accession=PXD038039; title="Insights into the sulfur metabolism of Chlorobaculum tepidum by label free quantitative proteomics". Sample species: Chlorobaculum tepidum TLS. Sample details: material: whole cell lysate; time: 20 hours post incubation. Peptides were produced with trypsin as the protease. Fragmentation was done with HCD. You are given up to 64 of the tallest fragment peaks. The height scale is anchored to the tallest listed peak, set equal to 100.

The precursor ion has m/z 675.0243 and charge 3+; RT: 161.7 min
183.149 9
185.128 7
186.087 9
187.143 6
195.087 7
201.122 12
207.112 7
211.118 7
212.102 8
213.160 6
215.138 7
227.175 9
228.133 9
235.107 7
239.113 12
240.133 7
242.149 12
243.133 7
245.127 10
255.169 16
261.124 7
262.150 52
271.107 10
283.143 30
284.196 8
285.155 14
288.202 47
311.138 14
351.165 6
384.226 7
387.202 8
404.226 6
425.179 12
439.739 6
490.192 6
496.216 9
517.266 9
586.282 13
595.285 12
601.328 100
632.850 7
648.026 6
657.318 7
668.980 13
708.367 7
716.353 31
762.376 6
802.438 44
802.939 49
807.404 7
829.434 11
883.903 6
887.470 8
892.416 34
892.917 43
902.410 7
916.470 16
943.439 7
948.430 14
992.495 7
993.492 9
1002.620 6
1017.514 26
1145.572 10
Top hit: YFNAVIAVQTSLDPTDLR
ID confidence: near certain
Modifications: none | Molecular formula: C91H143N23O29 | Calculated monoisotopic mass: 2022.0422 Da | Precursor mass error: +4.4 ppm | Backbone bonds with an ion: 12 of 17 | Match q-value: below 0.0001 | Organism: Chlorobaculum tepidum | Measured neutral mass: 2022.051 Da | Stretches of unproven order: Y1-F2, A7-V8, P14-D16, L17-R18
Peak labels:
- a2, 283.14
- internal AVI, 284.20
- internal NAV, 285.16
- y2, 288.20
- b2, 311.14
- b3, 425.18
- b4, 496.22
- b5, 595.29
- y5, 601.33
- b6, 708.37
- y6, 716.35
- b7-NH3, 762.38
- y7, 829.43
- y8, 916.47
- y9, 1017.51
- y10, 1145.57